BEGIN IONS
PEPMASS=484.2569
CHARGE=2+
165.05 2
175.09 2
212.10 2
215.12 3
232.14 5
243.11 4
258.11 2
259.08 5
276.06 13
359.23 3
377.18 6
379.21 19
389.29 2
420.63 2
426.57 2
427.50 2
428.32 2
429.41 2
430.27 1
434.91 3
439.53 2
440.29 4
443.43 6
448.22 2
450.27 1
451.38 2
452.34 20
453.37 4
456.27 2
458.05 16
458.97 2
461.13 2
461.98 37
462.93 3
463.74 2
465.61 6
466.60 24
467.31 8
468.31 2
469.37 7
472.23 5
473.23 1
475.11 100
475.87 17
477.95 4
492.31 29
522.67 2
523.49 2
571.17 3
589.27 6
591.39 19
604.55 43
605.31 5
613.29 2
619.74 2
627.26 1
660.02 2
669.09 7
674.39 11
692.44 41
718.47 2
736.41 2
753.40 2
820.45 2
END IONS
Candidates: {"KM[+15.9949]EALFGR": 0.99}
PTMs: oxidation on M2; Elemental formula: C42H70N12O12S; Precursor mass error: +3.7 ppm; Order not shown by the fragments: K1-M2, E3-A4
Peak labels:
* 175.09 = y1
* 215.12 = y2-NH3
* 232.14 = y2
* 259.08 = b2-NH3
* 276.06 = b2
* 377.18 = a3
* 379.21 = y3
* 475.11 = prec-H2O++
* 492.31 = y4
* 589.27 = b5
* 674.39 = y6-H2O
* 692.44 = y6
* 736.41 = b6

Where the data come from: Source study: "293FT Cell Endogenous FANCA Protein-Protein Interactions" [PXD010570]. Species: Homo sapiens. FANCA protein interactions were mapped in 293FT human embryonic kidney cells by endogenous co-immunoprecipitation with anti-FANCA antibody, with rabbit IgG beads as negative control, to optimise the method and define a non-pancreatic FANCA interactome for comparison with beta cell interactions. Conditions of this sample: strain: 293FT; material: cell lysate immunoprecipitate; extract: co-immunoprecipitation, in-gel tryptic digest. Fragment masses are of low resolution, good to about 0.5 m/z.